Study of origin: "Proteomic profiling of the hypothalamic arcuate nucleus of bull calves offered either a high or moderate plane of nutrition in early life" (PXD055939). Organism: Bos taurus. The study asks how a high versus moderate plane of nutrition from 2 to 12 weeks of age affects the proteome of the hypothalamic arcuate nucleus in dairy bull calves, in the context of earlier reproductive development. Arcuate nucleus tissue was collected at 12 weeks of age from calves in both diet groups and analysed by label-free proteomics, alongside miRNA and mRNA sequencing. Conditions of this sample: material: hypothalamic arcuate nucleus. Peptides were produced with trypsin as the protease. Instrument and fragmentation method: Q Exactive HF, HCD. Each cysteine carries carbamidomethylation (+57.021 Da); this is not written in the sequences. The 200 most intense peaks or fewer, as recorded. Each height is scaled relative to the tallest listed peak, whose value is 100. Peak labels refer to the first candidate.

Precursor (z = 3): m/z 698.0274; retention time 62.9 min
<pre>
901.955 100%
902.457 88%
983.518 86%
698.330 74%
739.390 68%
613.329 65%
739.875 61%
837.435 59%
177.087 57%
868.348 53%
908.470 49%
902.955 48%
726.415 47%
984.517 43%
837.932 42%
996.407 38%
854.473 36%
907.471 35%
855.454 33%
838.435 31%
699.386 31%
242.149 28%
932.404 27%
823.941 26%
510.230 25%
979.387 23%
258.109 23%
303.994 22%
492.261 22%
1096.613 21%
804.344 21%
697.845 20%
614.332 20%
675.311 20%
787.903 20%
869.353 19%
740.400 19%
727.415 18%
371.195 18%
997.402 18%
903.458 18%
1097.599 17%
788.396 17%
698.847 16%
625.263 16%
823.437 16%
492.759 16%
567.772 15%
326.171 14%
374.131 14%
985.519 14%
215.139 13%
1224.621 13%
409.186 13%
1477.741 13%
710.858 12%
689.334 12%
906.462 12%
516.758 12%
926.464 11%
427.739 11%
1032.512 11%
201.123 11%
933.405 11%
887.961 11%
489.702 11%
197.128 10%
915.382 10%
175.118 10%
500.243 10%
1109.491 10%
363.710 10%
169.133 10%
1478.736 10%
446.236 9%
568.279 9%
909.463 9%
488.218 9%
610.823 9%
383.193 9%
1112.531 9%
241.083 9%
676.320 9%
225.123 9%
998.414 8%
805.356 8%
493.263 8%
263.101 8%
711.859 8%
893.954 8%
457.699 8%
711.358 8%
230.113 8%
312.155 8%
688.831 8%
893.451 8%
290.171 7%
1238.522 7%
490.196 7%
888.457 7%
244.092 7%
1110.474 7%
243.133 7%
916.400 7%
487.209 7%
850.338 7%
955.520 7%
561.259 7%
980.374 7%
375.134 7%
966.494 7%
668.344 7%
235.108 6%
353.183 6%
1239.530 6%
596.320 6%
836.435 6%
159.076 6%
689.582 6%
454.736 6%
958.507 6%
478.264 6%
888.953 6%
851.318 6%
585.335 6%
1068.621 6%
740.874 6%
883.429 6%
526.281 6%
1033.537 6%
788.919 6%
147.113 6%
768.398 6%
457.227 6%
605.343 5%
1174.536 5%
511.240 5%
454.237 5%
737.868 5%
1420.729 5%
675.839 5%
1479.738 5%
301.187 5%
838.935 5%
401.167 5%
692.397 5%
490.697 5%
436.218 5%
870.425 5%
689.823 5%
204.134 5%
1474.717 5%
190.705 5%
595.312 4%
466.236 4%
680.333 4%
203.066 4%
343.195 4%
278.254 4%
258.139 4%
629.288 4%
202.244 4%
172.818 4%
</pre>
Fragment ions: 177.09 y2 | 290.17 y3 | 230.11 b3 | 466.24 b5 | 610.82 b11²⁺ | 1420.73 b13 | 710.86 b13²⁺ | 1477.74 b14 | 787.90 b15²⁺ | 837.44 b16²⁺ | 901.96 b17²⁺ | 159.08 y2-H2O | 893.45 b17-NH3²⁺ | 711.36 b13²⁺ 13C | 711.86 b13²⁺ 13C2 | 837.93 b16²⁺ 13C | 838.44 b16²⁺ 13C2 | 838.94 b16²⁺ 13C3 | 893.95 b17-NH3²⁺ 13C | 902.46 b17²⁺ 13C | 902.96 b17²⁺ 13C2 | 903.46 b17²⁺ 13C3 | 1478.74 b14 13C | 1479.74 b14 13C2
Peptide: TAGVHLIREQDEAGPVEISA
Estimated confidence: high, 90%
Next best: n/a
Chemical formula: C89H146N26O32
Monoisotopic mass: 2091.0596 Da
Precursor error: +0.3 ppm
Matched intensity: 23%
Organism: Bos taurus
Order taken from the database: T1-G3, V4-H5, L6-D11, E12-A13, S19-A20